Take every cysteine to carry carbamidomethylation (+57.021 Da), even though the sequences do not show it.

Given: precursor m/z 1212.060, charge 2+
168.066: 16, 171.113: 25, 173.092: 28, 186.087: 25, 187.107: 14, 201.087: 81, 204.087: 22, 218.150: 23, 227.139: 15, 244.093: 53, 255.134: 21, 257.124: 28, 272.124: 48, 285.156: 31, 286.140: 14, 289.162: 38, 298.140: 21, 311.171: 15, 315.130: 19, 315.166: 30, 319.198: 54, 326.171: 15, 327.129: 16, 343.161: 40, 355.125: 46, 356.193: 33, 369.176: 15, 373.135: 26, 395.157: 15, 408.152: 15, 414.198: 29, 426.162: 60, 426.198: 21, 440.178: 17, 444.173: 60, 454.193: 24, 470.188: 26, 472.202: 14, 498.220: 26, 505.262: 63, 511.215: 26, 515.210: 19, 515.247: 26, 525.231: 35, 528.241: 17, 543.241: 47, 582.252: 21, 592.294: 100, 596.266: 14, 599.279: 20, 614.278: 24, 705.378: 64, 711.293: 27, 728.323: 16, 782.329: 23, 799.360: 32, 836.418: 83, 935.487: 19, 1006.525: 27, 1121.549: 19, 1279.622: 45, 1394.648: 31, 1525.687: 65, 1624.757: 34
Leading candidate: AEAGDVANAVMDGTDAVMLSGETAK, 0.99
Bonds covered: 19 of 24; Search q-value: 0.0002; Protein: Pyruvate kinase (pykF, A0A289G957); Location: 293-317
Interpreted peaks: y2 = 218.15; y3 = 319.20; y5 = 505.26; y6 = 592.29; y7 = 705.38; y8 = 836.42; y9 = 935.49; y10 = 1006.53; y11 = 1121.55; y13 = 1279.62; y14 = 1394.65; y15 = 1525.69; y16 = 1624.76; b2 = 201.09; b3 = 272.12; b5 = 444.17; b6 = 543.24; b7 = 614.28; b8 = 728.32; b9 = 799.36; b5-H2O = 426.16; b6-H2O = 525.23; b7-H2O = 596.27; b8-NH3 = 711.29; b9-NH3 = 782.33; a2 = 173.09; a6 = 515.25; VA internal = 171.11; AN internal = 186.09; AGD internal = 244.09; ANA internal = 257.12; VAN internal = 285.16; DVA internal = 286.14; AGDV internal = 343.16; VANA internal = 356.19; EAGD internal = 373.14

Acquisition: The analysed material came from Vibrio anguillarum. Protease for the digest: trypsin. Setup: Q Exactive, HCD.